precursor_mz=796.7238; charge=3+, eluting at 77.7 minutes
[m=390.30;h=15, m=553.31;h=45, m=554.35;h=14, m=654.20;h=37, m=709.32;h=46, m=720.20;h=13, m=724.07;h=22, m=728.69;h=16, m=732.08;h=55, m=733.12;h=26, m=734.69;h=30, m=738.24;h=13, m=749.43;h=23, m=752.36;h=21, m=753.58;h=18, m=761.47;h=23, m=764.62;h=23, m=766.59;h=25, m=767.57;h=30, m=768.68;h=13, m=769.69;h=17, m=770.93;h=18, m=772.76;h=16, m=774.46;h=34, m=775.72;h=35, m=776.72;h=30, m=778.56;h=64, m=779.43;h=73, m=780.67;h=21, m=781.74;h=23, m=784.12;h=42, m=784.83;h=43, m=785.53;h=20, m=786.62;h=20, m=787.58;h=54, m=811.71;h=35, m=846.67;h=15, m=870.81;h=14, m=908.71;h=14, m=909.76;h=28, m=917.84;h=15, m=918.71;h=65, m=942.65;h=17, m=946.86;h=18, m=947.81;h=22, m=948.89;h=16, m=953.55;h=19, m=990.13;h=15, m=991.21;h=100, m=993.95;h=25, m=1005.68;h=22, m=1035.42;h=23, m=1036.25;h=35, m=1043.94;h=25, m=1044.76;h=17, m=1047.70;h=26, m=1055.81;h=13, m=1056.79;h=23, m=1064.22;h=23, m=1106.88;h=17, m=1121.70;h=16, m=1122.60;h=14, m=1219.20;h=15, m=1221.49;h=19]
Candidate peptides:
1) YLLDNSDDSVVTLDALTYAGSR - 90%
Mods: none
Explained intensity: 35%
Protein match: Low-salt glycan biosynthesis protein Agl12 (agl12, D4GU72)
Residues: 19-40
Taxon: Haloferax volcanii
Precursor neutral mass: 2387.150 Da
Order not shown by the fragments: Y1-L2, L3-D4, N5-D7, D8-V11, T12-L13, D14-A15, Y18-G20, S21-R22
Assignments:
- 553.31: y5
- 654.20: y6
- 767.57: y7
- 953.55: y9
- 784.83: y15++
- 942.65: y18++
- 1056.79: y20++
- 1221.49: b11
- 811.71: b15++
- 918.71: b17++
- 1064.22: b20++
- 749.43: y7-H2O
- 709.32: b13-H2O++
- 390.30: y4 or b3
- 775.72: b14++ or y15-H2O++
- 991.21: b18-H2O++ or y19-H2O++
- 554.35: y5 13C
- 768.68: y7 13C

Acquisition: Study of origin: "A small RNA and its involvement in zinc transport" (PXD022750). Organism: Haloferax volcanii. Sample details: strain: H66; genotype: wild type; material: cells; extract: cytosolic fraction; medium: Hv-Ca medium with uracil; time: exponential phase (OD650 0.6-0.74). enzyme=trypsin. The instrument in this experiment was LTQ Orbitrap Velos; ions were fragmented by CID. The fragment scans are low resolution (about ±0.5 m/z).